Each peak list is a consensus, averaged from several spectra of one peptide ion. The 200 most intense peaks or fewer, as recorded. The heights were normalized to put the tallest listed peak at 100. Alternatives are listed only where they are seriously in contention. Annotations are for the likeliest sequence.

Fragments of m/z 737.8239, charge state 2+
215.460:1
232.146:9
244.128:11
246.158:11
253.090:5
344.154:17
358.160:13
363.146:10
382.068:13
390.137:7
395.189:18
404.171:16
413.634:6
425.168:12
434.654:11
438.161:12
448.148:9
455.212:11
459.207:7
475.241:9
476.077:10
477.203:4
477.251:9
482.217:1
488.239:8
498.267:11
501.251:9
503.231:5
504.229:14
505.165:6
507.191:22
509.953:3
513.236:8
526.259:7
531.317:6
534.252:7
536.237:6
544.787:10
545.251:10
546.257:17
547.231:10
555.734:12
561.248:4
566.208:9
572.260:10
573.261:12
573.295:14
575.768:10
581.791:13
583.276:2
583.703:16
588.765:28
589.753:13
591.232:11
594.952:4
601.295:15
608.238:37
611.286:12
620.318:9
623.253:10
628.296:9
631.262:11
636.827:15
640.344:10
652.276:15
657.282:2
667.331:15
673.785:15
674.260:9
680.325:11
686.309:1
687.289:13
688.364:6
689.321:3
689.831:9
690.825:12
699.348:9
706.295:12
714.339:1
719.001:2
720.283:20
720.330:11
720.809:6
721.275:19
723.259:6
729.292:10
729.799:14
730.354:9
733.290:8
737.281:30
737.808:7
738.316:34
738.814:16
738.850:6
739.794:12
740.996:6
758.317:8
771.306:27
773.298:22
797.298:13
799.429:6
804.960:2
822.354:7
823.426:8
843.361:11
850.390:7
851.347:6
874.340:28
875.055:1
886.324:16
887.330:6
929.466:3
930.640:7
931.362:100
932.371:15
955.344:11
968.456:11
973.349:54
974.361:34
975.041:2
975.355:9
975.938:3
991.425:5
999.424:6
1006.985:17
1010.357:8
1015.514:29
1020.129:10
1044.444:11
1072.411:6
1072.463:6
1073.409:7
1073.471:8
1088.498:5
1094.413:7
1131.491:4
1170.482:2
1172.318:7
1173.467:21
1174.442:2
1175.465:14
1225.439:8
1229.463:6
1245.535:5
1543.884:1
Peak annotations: y2 at 246.158 | b5 at 344.154 | b7-H2O at 526.259 | a8 at 573.295 | b8-H2O at 583.276 | y5 at 591.232 | b8 at 601.295 | y13++ at 623.253 | y14++ at 673.785 | b9-H2O at 680.325 | y6 at 720.283 | prec-NH3++ at 729.292 | prec-NH3++ isotope at 729.799 | prec++ at 737.808 | y8 at 874.340 | y9 at 931.362 | y9 isotope at 932.371 | b12 at 999.424 | y10 at 1044.444 | y11 at 1131.491 | y12-H2O at 1170.482 | b14 at 1229.463 | y13 at 1245.535
Suggested sequence: GATGGSLGPGEDDDAR
Estimated probability: 0.99
Chemical formula: C57H91N19O27; Calculated monoisotopic mass: 1473.6332 Da; Explained intensity: 21%

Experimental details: The material is from Zea mays. Fragmentation method: CID.